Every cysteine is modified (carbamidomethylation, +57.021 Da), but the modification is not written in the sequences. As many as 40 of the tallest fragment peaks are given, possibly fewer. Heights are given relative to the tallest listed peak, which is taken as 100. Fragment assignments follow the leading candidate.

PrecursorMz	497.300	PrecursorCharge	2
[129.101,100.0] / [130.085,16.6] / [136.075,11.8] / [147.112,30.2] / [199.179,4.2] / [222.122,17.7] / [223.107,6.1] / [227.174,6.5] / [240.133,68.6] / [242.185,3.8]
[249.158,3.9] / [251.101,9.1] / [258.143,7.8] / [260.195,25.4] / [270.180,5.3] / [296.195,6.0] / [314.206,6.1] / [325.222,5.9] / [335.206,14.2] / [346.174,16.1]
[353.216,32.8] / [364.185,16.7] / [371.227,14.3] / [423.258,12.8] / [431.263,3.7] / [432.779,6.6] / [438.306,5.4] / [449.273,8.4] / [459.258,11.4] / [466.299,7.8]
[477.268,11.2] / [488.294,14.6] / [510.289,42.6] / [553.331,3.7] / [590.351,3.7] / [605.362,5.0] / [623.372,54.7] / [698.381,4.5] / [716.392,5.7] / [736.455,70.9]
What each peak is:
y1 +K: 147.11
y2 +I: 260.20
y3 +Y: 423.26
y4 +S: 510.29
y5 +L: 623.37
y6 +I: 736.46
y7^2+ +K: 432.78
b2 +EK: 258.14
b3 +I: 371.23
y1-18: 129.10
y1-17: 130.09
y2-18: 242.19
y5-18: 605.36
b2-18: 240.13
b3-18: 353.22
b4-18: 466.30
b5-18: 553.33
b6-18: 716.39
p-18^2+: 488.29
int. IL-28: 199.18
int. SY-28: 223.11
int. IL: 227.17
int. SY: 251.10
int. ILS-18: 296.20
int. ILS: 314.21
int. LSY-18: 346.17
int. LSY: 364.19
int. ILSY: 477.27
Y immonium: 136.08
Top candidate: EKILSYIK
Posterior probability: 99%
Modified residues: none
Calculated mass: 992.5906 Da
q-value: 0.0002
From protein: Aldehyde dehydrogenase (Fjoh_2967, A5FFM7)
Position in protein: 345-352
Precursor neutral mass: 992.585 Da

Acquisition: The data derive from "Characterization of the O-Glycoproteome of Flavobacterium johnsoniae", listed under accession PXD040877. Taxon: Flavobacterium johnsoniae UW101. Sample conditions: strain: UW101; material: soluble fraction; extract: SDS-PAGE gel bands, trypsin digest. Proteolysis was carried out with trypsin. Instrument used: Orbitrap Fusion Lumos.